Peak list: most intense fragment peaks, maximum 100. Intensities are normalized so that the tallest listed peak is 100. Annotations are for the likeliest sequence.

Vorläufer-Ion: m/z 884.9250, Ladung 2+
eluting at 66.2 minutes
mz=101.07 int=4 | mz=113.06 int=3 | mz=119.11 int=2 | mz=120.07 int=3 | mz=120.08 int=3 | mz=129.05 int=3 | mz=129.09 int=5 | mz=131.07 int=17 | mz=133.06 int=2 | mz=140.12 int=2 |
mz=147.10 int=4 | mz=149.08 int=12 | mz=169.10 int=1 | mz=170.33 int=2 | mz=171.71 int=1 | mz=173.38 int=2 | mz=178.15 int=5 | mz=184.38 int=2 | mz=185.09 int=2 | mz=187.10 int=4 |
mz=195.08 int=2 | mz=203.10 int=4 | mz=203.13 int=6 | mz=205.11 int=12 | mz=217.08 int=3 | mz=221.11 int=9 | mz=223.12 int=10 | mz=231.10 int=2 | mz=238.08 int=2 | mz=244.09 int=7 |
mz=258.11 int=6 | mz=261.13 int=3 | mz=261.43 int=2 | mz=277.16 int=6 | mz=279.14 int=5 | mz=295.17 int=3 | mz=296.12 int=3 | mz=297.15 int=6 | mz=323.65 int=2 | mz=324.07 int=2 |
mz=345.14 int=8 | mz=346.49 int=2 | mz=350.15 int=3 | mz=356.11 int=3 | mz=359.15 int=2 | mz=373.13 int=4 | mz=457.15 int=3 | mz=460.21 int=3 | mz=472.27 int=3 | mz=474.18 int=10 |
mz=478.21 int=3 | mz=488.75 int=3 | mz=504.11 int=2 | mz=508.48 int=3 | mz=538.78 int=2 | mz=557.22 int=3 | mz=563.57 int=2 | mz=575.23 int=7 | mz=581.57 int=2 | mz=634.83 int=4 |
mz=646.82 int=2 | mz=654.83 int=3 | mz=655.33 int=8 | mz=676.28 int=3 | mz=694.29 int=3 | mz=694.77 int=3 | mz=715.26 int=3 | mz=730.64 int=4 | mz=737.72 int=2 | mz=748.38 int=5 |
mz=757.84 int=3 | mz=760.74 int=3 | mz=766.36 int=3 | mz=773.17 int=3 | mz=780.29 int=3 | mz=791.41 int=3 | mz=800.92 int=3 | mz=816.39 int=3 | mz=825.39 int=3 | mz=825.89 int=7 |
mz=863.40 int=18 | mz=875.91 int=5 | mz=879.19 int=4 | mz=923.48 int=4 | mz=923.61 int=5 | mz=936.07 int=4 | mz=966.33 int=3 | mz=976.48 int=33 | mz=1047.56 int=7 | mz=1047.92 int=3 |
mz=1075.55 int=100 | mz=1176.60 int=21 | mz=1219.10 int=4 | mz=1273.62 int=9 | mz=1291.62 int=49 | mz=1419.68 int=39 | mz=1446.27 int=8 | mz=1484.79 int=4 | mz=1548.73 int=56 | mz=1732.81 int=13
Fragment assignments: imm. Q 101.07, y1 120.07, imm. F 120.08, b2 169.10, y2-H2O 203.10, int TD 217.08, y2 221.11, int ET 231.10, int DQ 244.09, int QE 258.11, int TDQ 345.14, y3 350.15, int QET 359.15, int DQE 373.13, y4-H2O 460.21, b4 472.27, int TDQE 474.18, y4 478.21, b8^2 488.75, y5-H2O 575.23, y6-H2O 676.28, y6 694.29, b6 748.38, b13-NH3^2 766.36, b14-H2O^2 816.39, b14^2 825.39, b7 863.40, precursor-H2O^2 875.91, b8 976.48, a9 1047.56, b9 1075.55, b10 1176.60, b11-H2O 1273.62, b11 1291.62, b12 1419.68, b13 1548.73
Best hit: APFRFEDLVTDQETT - confident, 99%
Modifications: none
Elemental formula: C78H117N19O28
Theoretical neutral mass: 1767.8315 Da
Precursor mass error: +2.2 ppm
Matched intensity: 63%
Organism: Bos taurus
Observed mass: 1767.835 Da

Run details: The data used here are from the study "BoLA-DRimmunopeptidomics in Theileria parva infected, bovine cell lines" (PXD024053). The sample derives from Bos taurus. Keep in mind that nobody digested this sample with a protease before measuring it.